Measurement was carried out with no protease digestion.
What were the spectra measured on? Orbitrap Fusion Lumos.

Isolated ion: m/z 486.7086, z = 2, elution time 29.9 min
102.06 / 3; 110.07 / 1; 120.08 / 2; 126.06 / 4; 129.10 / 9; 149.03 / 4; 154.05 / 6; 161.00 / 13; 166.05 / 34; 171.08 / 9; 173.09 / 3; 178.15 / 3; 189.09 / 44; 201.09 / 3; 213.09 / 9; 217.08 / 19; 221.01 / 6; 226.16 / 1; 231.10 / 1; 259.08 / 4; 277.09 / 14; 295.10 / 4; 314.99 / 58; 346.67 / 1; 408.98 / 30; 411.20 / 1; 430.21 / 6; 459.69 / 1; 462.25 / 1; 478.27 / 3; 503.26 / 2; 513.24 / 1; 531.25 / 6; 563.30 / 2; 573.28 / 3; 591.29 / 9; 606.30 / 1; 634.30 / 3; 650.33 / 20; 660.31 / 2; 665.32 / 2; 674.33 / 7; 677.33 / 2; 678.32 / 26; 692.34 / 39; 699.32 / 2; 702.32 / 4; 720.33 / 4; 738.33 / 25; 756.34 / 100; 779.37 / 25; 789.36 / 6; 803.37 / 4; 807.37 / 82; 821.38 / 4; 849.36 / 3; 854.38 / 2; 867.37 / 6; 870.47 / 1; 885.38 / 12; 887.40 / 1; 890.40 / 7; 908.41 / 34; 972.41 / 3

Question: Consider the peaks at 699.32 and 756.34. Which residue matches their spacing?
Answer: gap=57.02; residue=glycine (G); residue mass=57.02

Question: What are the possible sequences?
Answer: SEGRTFEM[Oxidation]
Conf.: near certain
Not ruled out: n/a

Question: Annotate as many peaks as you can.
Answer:
166.05: y1 +M[Oxidation]
295.10: y2 +E
699.32: y5 +RTF
756.34: y6 +G
885.38: y7 +E
217.08: b2 +SE
430.21: b4 +GR
531.25: b5 +T
678.32: b6 +F
807.37: b7 +E
231.10: y2-CH4SO
277.09: y2-H2O
692.34: y6-CH4SO
738.33: y6-H2O
821.38: y7-CH4SO
867.37: y7-H2O
513.24: b5-H2O
660.31: b6-H2O
789.36: b7-H2O
189.09: a2
503.26: a5
650.33: a6
779.37: a7
972.41: precursor
462.25: internal-GRTF
102.06: imm(E)
120.08: imm(F)

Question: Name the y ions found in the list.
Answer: y1, y2, y5, y6 and y7.

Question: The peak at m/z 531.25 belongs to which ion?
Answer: The ion observed at m/z 531.25 is b5. It represents the first 5 residues (SEGRT), charge 1+.

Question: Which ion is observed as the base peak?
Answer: For m/z 756.34, the assignment is y6: the last 6 residues (GRTFEM), charge 1+.